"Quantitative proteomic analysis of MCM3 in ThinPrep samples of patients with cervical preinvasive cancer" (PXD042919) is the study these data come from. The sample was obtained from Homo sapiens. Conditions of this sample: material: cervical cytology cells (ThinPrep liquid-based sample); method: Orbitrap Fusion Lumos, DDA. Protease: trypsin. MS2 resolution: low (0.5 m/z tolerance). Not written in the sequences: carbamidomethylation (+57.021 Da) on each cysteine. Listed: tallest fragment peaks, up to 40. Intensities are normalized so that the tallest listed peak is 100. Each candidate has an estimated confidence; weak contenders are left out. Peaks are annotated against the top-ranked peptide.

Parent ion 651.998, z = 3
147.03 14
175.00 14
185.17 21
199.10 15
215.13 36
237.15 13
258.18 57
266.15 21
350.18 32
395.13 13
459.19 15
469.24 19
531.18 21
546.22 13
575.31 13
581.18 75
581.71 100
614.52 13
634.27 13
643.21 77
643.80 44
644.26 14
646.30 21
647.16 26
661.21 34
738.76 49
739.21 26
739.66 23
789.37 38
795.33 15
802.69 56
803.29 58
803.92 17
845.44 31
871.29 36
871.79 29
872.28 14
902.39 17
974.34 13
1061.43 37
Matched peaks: y1 = 175.00, y4 = 546.22, y5 = 661.21, y6 = 789.37, y6++ = 395.13, y7 = 902.39, y12++ = 738.76, y13++ = 803.29, y14++ = 871.29, y15+++ = 614.52, b3 = 350.18, b11++ = 647.16, a2 = 185.17, precursor-H2O+++ = 646.30
Candidates:
#1 IVHKGDECILKDNNE(+14.02)R | 0.85
Mods: methylation on E15
Elemental formula: C81H136N26O28S
Calculated monoisotopic mass: 1952.9738 Da
Share of listed intensity explained: 32%
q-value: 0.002
Taxon: Homo sapiens
Neutral mass: 1952.972 Da
Order taken from the database: G5-I9, N13-E15